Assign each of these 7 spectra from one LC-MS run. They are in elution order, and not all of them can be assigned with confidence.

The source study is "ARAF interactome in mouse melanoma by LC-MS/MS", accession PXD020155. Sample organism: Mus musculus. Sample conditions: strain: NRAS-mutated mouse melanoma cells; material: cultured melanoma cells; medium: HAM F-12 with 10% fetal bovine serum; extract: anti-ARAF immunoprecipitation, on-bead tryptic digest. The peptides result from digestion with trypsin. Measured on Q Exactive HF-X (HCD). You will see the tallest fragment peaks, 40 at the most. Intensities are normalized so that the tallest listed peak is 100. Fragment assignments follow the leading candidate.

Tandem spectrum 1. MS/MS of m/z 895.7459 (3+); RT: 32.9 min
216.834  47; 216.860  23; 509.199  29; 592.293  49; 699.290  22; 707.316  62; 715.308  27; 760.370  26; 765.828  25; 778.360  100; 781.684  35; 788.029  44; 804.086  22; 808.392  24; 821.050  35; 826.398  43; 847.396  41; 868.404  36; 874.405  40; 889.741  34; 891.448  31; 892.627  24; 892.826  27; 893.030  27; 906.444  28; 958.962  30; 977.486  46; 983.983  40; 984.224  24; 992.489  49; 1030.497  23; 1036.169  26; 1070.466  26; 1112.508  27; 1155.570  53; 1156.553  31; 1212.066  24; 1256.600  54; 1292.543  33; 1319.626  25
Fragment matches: 891.448 y8 | 992.489 y9 | 1155.570 y10 | 1256.600 y11 | 1212.066 y21^2 | 1292.543 b11 | 715.308 b12^2 | 765.828 b13^2 | 874.405 y8-17 | 889.741 precursor-18^3
Rank 1: DM[Oxidation]PTGRQPETYHTYTTNTPTTTR
Certainty: probable
Calculated mass: 2684.2137 Da; Residues whose order the peaks leave open: D1-M2, P3-Y11, T16-R23

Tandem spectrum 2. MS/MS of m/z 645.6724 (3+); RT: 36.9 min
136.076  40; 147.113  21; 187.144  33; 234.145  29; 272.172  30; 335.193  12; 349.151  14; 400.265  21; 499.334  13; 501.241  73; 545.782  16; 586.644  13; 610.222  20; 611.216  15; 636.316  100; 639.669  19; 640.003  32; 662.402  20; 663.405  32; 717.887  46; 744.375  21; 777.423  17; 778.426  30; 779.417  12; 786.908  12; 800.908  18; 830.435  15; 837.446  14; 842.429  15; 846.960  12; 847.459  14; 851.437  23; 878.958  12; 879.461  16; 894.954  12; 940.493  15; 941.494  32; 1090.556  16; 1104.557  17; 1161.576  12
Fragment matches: 147.113 y1 | 234.145 y2 | 335.193 y3 | 717.887 y13^2 | 501.241 b4 | 744.375 b13^2 | 800.908 b14^2 | 851.437 b15^2 | 894.954 b16^2 | 842.429 b15-18^2 | 639.669 precursor-18^3 | 640.003 precursor-17^3
Rank 1: RTQDPNTIFRGNSLTSK
Certainty: probable
Calculated mass: 1933.9970 Da; Residues whose order the peaks leave open: R1-D4, P5-S13

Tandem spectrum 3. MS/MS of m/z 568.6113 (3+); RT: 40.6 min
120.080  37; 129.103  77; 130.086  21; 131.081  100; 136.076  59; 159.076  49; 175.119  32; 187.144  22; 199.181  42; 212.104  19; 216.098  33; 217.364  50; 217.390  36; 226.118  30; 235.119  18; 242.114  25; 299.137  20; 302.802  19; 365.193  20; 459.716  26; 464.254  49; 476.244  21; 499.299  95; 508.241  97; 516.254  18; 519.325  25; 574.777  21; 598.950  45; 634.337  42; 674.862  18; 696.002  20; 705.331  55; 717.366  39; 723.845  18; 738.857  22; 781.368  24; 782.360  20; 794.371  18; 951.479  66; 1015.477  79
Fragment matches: 175.119 y1 | 634.337 y5 | 781.368 y6 | 459.716 y7^2 | 1015.477 y8 | 508.241 y8^2 | 159.076 b2 | 717.366 y6-64 | 951.479 y8-64 | 476.244 y8-64^2 | 242.114 b3-18 | 131.081 a2
Rank 1: SATNTTLPHM[Oxidation]LMSQR
Certainty: favoured
Lower-ranked matches: SATNTTLPHMLM[Oxidation]SQR (outside chance)

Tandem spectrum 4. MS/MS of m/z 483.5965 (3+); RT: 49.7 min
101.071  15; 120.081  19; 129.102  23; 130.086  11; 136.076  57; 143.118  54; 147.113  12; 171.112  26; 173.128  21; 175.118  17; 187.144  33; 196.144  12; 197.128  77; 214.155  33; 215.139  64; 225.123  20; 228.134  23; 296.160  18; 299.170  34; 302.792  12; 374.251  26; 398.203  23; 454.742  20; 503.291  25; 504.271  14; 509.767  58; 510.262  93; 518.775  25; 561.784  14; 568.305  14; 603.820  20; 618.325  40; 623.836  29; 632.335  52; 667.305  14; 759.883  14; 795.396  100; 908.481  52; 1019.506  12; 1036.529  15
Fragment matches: 147.113 y1 | 374.251 y3 | 503.291 y4 | 632.335 y5 | 795.396 y6 | 398.203 y6^2 | 908.481 y7 | 454.742 y7^2 | 1036.529 y8 | 518.775 y8^2 | 568.305 y9^2 | 603.820 y10^2 | 129.102 y1-18 | 130.086 y1-17 | 1019.506 y8-17 | 509.767 y8-18^2 | 510.262 y8-17^2 | 225.123 b2-18 | 296.160 b3-18 | 215.139 a2 | 143.118 internal AV-28 | 171.112 internal AV | 228.134 internal VQ | 299.170 internal AVQ | 101.071 immonium Q | 136.076 immonium Y
Rank 1: ELAVQIYEEARK
Certainty: secure
Calculated mass: 1447.7671 Da; Residues whose order the peaks leave open: E1-L2, A10-R11

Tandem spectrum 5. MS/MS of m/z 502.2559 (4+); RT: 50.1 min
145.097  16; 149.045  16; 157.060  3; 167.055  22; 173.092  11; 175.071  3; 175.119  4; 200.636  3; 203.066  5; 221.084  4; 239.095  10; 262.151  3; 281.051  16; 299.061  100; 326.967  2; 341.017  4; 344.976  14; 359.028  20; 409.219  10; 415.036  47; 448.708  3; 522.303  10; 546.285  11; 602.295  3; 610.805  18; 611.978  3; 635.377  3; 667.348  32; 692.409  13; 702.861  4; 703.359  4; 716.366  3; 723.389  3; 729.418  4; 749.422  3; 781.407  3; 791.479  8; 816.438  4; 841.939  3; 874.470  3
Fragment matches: 175.119 y1 | 262.151 y2 | 409.219 y3 | 522.303 y4 | 692.409 y6 | 791.479 y7 | 816.438 y14^2 | 611.978 y16^3 | 173.092 b2 | 145.097 a2
Rank 1: ATSDADLKEHM[Oxidation]VGIIFSR
Certainty: secure
Calculated mass: 2004.9939 Da; Residues whose order the peaks leave open: A1-T2, S3-D4, A5-M11, G13-I14

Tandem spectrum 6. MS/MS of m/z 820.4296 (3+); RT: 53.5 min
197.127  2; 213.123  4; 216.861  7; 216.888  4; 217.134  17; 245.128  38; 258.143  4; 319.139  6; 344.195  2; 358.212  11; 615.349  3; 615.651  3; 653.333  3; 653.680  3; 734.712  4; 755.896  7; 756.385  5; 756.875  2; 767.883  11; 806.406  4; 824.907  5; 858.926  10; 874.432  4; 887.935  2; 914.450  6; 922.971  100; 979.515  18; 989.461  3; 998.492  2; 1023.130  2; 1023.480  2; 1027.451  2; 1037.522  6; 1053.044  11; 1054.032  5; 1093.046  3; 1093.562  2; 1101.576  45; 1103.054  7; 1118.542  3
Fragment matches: 767.883 y13^2 | 824.907 y14^2 | 874.432 y15^2 | 922.971 y16^2 | 979.515 y17^2 | 1053.044 y18^2 | 1101.576 y19^2 | 734.712 y19^3 | 258.143 b3 | 615.349 b6 | 1093.046 b20^2 | 914.450 y16-17^2 | 197.127 internal VP | 217.134 internal PF-28 | 245.128 internal PF | 344.195 internal VPF | 358.212 internal PFL
Rank 1: SAVPFLPVNPEYSATRNQGRQK
Certainty: probable
Calculated mass: 2458.2717 Da; Residues whose order the peaks leave open: S1-V3, P10-R20, Q21-K22

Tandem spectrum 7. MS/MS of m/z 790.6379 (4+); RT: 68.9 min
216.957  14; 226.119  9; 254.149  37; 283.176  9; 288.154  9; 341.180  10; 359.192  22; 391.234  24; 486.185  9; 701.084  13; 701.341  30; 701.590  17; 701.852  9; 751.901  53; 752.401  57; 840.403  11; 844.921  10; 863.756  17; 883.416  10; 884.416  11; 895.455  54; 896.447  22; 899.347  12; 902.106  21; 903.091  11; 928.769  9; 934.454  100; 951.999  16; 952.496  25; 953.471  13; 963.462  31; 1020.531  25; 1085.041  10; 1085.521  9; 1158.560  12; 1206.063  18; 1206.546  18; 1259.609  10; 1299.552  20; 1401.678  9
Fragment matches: 391.234 y3 | 751.901 y14^2 | 844.921 y16^2 | 895.455 y17^2 | 951.999 y18^2 | 1020.531 y19^2 | 1085.041 y20^2 | 1259.609 y23^2 | 863.756 y24^3 | 902.106 y25^3 | 934.454 y26^3 | 963.462 y27^3 | 359.192 b4 | 254.149 b3-18 | 341.180 b4-18 | 288.154 internal SLS | 486.185 internal PDASD | 752.401 y14^2 iso1 | 952.496 y18^2 iso1
Rank 1: ASLSPDASDFEHITADTPSRPLSATSNPFK
Certainty: probable
Calculated mass: 3158.5156 Da; Residues whose order the peaks leave open: A1-L3, S8-F10, A15-D16, T17-N27, P28-K30